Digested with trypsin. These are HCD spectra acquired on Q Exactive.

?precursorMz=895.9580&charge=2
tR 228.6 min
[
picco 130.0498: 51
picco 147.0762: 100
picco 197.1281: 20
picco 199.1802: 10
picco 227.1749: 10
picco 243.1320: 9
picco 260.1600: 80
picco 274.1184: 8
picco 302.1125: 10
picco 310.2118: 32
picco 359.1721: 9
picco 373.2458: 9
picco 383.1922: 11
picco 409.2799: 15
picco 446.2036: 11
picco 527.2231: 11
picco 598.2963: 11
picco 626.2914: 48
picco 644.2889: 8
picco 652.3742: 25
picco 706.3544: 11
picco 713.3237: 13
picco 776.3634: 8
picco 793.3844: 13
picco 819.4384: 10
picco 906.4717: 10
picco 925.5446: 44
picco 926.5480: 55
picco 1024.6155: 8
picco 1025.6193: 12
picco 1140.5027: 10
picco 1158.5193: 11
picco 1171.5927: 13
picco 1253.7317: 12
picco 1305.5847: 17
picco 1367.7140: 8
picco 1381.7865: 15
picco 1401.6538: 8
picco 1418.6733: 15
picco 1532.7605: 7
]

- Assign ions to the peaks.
  y1 = 147.08, y2 = 260.16, y3 = 373.25, b2 = 302.11, b5 = 527.22, b6 = 626.29, b7 = 713.32, b11 = 1158.52, b12 = 1305.58, b13 = 1418.67, y1-NH3 = 130.05, y2-NH3 = 243.13, b11-H2O = 1140.50, b13-NH3 = 1401.65, a2 = 274.12, a6 = 598.30, LL-CO internal = 199.18, LL internal = 227.17, PFN internal = 359.17, SPFN internal = 446.20, PFNSFL internal = 706.35

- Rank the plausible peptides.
  1. DWGPAVSPFNSFLLLQ, 0.99